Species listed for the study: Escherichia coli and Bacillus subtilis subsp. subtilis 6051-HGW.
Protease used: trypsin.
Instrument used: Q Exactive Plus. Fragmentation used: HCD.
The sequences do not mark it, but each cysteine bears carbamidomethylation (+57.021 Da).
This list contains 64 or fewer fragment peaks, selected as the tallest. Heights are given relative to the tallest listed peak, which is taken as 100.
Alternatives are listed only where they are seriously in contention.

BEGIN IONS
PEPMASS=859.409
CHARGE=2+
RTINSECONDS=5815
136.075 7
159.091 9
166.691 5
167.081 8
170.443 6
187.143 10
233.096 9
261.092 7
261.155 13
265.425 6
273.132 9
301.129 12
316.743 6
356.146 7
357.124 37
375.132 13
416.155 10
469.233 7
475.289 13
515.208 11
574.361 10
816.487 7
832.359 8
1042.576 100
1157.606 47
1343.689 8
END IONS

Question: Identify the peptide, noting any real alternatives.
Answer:
1. EMNWDPEEIVTLNK (near certain)

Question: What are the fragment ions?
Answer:
261.16,y2 +NK
475.29,y4 +TL
574.36,y5 +V
816.49,y7 +EI
1042.58,y9 +PE
1157.61,y10 +D
1343.69,y11 +W
261.09,b2 +EM
375.13,b3 +N
357.12,b3-H2O
233.10,a2
301.13,internal NW
356.15,internal PEE
416.16,internal NWD
469.23,internal PEEI
159.09,imm(W)

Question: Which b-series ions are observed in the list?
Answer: b2 and b3.

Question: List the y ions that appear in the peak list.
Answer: y2, y4, y5, y7, y9, y10 and y11.

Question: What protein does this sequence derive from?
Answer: Sulfite reductase [NADPH] flavoprotein alpha-component (cysJ, O32214, Bacillus subtilis), residues 294 to 307.

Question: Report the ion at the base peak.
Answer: Ion: y9. m/z: 1042.576. Corresponds to the last 9 residues (PEEIVTLNK), charge 1+.